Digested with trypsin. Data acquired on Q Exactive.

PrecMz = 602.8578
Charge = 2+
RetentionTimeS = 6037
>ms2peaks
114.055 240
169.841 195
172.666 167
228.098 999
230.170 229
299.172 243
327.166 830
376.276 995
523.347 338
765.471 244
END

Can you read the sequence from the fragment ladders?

Precursor m/z 602.8578 at 2+ works out to 1203.701 Da neutral mass.

y ions in order from the C-terminus, measured from water plus a proton (19.018):
y1 376.276: +357.258 = K(+229.16)
y2 523.347: +147.071 = F
y4 765.471: +242.124 = maybe E + L/I; order not shown
Whole peptide (MH+) minus the last y ion: 439.24 = residues left unassigned

b series, N-terminal end first, starting from the mass of a proton (1.007):
b1 114.055: +113.048 = A with the terminal +42.01
b2 228.098: +114.043 = N
b3 327.166: +99.068 = V

b 327.166 plus y 765.471 differs from the neutral mass plus two protons by 113.08 = L/I

Result: [Acetyl]-ANVL{242.124}FK[TMT6plex], incomplete where a mass is shown. L stands for leucine or isoleucine, which have the same mass.

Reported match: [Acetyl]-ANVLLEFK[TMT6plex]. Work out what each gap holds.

LE weighs 242.127, for the gap of 242.124.
Whole peptide: calculated 1203.707 Da, measured 1203.701.

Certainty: 0.99
Marked peaks:
114.055: b1
228.098: b2
230.170: intact tag
299.172: a3
327.166: b3
376.276: y1
523.347: y2
765.471: y4